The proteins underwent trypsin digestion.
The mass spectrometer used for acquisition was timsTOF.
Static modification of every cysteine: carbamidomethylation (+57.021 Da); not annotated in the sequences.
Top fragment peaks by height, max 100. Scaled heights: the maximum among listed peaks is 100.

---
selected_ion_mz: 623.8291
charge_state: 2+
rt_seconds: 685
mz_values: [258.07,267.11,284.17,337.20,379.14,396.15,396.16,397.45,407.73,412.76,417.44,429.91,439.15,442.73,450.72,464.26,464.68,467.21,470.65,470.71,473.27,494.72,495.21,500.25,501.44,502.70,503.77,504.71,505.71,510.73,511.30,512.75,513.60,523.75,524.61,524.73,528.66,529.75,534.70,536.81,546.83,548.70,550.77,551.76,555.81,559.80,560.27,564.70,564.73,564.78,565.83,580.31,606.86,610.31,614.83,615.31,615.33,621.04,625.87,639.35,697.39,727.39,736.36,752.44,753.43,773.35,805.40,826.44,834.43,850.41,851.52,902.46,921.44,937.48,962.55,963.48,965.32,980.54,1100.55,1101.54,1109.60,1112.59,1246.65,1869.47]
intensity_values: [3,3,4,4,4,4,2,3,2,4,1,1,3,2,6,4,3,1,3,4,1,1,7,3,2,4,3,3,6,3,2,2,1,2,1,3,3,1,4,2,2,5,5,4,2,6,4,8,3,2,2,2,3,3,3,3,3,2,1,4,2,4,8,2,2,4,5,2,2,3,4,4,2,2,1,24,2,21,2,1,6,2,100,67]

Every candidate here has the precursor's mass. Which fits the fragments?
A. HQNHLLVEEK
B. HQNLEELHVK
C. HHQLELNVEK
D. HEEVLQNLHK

It's D: HEEVLQNLHK. Matching b and y ions: 3 for A, 3 for B, 3 for C and 15 for D.

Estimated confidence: almost certain, 99%
Ion assignments:
  267.11 b2+
  284.17 y2+
  396.15 b3+
  495.21 b4+
  511.30 y4+
  550.77 b9++
  614.83 prec-H2O++
  615.31 prec-NH3++
  615.33 prec-H2O++ 13C
  639.35 y5+
  736.36 b6+
  752.44 y6+
  850.41 b7+
  851.52 y7+
  962.55 y8-H2O+
  963.48 b8+
  980.54 y8+
  1100.55 b9+
  1109.60 y9+
  1246.65 prec+